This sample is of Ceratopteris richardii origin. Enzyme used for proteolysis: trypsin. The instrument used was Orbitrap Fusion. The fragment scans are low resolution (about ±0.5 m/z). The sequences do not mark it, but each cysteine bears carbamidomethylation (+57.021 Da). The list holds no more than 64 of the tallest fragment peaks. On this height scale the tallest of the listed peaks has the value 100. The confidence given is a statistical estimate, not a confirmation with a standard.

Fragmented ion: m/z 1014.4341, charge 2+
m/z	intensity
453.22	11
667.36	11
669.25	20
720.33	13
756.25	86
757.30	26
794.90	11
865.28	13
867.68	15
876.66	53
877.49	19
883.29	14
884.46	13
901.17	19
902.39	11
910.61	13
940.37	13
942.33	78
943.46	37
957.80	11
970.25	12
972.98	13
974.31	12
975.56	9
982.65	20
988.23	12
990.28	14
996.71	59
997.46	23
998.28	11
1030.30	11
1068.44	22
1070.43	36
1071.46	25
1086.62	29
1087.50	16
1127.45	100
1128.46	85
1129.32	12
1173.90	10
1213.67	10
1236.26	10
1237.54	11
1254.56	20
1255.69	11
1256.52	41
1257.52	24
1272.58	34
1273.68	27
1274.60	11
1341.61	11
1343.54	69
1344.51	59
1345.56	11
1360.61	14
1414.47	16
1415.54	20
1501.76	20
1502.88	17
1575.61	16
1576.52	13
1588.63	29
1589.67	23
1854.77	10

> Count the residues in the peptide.
Residues: 18.

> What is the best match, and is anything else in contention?
* LYYSSASEGGAWSTDYDR | 0.99

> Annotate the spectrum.
453.22: y3, 669.25: y5, 756.25: y6, 942.33: y7, 1070.43: y9, 1127.45: y10, 1256.52: y11, 1343.54: y12, 1414.47: y13, 1588.63: y15, 794.90: y15++, 876.66: y16++, 957.80: y17++, 1272.58: b12, 1575.61: b15, 667.36: b6-H2O, 883.29: b8-H2O, 940.37: b9-H2O, 997.46: b10-H2O, 1068.44: b11-H2O, 1254.56: b12-H2O, 1341.61: b13-H2O, 757.30: y6 isotope, 943.46: y7 isotope, 998.28: b10-H2O isotope, 1071.46: y9 isotope, 1128.46: y10 isotope, 1255.69: b12-H2O isotope, 1257.52: y11 isotope, 1273.68: b12 isotope, 1344.51: y12 isotope, 1576.52: b15 isotope, 1589.67: y15 isotope